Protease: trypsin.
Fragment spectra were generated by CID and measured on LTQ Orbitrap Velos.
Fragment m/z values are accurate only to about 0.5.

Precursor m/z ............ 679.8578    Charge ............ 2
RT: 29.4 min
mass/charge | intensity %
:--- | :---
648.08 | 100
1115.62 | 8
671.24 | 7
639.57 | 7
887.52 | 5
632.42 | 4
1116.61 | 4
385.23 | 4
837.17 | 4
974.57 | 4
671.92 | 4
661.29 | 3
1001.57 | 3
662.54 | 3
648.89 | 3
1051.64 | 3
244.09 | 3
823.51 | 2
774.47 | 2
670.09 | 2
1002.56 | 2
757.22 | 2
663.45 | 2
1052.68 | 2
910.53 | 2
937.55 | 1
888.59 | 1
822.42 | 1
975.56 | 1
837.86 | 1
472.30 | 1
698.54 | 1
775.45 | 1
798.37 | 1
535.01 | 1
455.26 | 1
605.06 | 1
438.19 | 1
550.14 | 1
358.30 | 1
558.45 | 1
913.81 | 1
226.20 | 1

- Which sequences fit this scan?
  RLDM(+15.99)ELINNPK
Estimated confidence: 99%
Close rivals: -

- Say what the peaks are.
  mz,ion
1115.62,b9
887.52,b7
1116.61,b9 isotope
385.23,b3
974.57,y8
661.29,b5
1001.57,b8
244.09,y2
774.47,b6
1002.56,b8 isotope
888.59,b7 isotope
975.56,y8 isotope
472.30,y4
775.45,b6 isotope
358.30,y3

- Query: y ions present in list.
  y2, y3, y4 and y8.

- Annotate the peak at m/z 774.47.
  It is b6 at m/z 774.47: the first 6 residues (RLDMEL), charge 1+.